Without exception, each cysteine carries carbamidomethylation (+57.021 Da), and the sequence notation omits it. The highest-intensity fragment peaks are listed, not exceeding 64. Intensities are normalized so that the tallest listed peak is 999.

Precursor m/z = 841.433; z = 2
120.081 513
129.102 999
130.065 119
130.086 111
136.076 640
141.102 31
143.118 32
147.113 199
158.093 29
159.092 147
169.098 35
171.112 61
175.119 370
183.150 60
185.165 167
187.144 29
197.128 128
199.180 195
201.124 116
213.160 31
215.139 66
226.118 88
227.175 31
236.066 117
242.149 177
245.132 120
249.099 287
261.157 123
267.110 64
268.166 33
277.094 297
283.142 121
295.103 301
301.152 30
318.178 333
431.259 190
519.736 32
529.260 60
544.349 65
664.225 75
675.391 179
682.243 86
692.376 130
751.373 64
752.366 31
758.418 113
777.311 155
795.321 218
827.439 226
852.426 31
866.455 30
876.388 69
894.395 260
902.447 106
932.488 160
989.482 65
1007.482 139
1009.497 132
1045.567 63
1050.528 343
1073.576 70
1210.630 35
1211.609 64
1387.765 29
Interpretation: [Acetyl]-DHADSNIVIMLIGNK
Reliability: probable
Calculated monoisotopic mass: 1680.8505 Da
Matched intensity: 42%
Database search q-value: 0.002
Measured neutral mass: 1680.851 Da
Peak labels: 147.113 is y1, 261.157 is y2, 318.178 is y3, 431.259 is y4, 544.349 is y5, 675.391 is y6, 1387.765 is y13, 295.103 is b2, 682.243 is b6, 795.321 is b7, 894.395 is b8, 1007.482 is b9, 129.102 is y1-H2O, 130.086 is y1-NH3, 301.152 is y3-NH3, 277.094 is b2-H2O, 664.225 is b6-H2O, 777.311 is b7-H2O, 876.388 is b8-H2O, 989.482 is b9-H2O, 267.110 is a2

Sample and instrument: Origin (species): Arabidopsis thaliana. Sample details: strain: Col-0; material: roots; treatment: naphthyl acetic acid; dose: 5 µM; time: 3 days after treatment (17 days growth); medium: 0.3x Murashige and Skoog, 1% sucrose, liquid; extract: anti-GFP co-immunoprecipitation of crosslinked microsomes. Proteolytic enzyme: trypsin. Measurements were performed with Q Exactive as the instrument.